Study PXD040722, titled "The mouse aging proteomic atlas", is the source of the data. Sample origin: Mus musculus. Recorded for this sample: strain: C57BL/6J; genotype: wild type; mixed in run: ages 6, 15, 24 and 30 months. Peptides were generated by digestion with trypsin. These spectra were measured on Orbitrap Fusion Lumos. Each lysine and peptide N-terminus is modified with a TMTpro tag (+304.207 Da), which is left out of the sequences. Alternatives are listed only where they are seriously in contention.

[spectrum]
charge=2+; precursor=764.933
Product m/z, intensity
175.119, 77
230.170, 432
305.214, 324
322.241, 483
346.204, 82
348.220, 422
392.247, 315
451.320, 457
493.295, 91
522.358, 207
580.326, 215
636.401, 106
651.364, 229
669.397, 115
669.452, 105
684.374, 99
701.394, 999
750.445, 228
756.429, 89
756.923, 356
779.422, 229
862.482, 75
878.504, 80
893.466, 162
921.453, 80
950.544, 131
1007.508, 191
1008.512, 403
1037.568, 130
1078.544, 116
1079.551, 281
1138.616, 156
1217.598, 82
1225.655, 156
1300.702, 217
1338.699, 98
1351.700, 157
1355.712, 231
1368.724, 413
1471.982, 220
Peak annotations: 451.320 = y1 +K | 522.358 = y2 +A | 636.401 = y3 +N | 750.445 = y4 +N | 878.504 = y5 +Q | 392.247 = b1 +S | 493.295 = b2 +T | 580.326 = b3 +S | 651.364 = b4 +A | 779.422 = b5 +Q | 893.466 = b6 +N | 1007.508 = b7 +N | 1078.544 = b8 +A | 305.214 = cleaved tag
Likeliest peptide: STSAQNNAK - 99%
Modifications: only the fixed ones; Calculated monoisotopic mass: 1527.8502 Da; Bond coverage: 8 of 8; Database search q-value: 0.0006; Peptide ends: one end was not made by the enzyme; Residues the ladder does not order: none